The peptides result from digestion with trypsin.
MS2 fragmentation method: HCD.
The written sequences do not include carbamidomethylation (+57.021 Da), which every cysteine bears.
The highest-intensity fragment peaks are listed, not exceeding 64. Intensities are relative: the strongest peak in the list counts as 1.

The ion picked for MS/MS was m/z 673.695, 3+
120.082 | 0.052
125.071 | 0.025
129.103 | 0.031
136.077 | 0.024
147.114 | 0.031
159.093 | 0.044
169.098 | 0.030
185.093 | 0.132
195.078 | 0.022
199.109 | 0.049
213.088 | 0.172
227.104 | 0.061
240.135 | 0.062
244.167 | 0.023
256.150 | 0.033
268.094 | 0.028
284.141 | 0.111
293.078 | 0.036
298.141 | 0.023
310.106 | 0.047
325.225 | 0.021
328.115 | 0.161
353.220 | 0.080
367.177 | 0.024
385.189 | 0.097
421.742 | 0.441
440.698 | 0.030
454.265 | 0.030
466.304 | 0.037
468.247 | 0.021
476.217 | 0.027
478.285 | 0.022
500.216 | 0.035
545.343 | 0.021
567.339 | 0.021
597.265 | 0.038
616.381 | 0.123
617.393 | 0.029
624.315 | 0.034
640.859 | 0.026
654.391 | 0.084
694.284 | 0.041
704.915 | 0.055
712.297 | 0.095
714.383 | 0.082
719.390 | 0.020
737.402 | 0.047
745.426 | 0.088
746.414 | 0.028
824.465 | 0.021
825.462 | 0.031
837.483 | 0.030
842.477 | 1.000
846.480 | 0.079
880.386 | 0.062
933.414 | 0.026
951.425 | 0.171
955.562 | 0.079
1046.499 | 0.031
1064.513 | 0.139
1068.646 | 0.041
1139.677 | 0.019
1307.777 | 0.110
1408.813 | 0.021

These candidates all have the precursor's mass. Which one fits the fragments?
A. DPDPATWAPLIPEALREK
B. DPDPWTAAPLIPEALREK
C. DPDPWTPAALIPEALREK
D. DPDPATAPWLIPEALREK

DPDPWTPAALIPEALREK (C). b and y ion matches: 14 for A, 19 for B, 21 for C and 14 for D.

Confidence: 98%
What each peak is:
129.103 → y1-H2O
147.114 → y1
159.093 → imm. W
169.098 → int PA
185.093 → a2
195.078 → b2-H2O
199.109 → int TP
213.088 → b2
227.104 → int PE
240.135 → int PAA
284.141 → int PW
298.141 → int PEA
310.106 → b3-H2O
328.115 → b3
353.220 → int PAAL
367.177 → int PWT-H2O
385.189 → int PWT
421.742 → y7^2
466.304 → int PAALI
478.285 → y8^2
500.216 → int DPWT
545.343 → y4
616.381 → y5
624.315 → int PWTPAA
654.391 → y12^2
694.284 → b6-H2O
704.915 → y13^2
712.297 → b6
745.426 → y6
824.465 → y7-H2O
837.483 → y15-H2O^2
842.477 → y7
846.480 → y15^2
880.386 → b8
933.414 → b9-H2O
951.425 → b9
955.562 → y8
1046.499 → b10-H2O
1064.513 → b10
1068.646 → y9
1139.677 → y10
1307.777 → y12
1408.813 → y13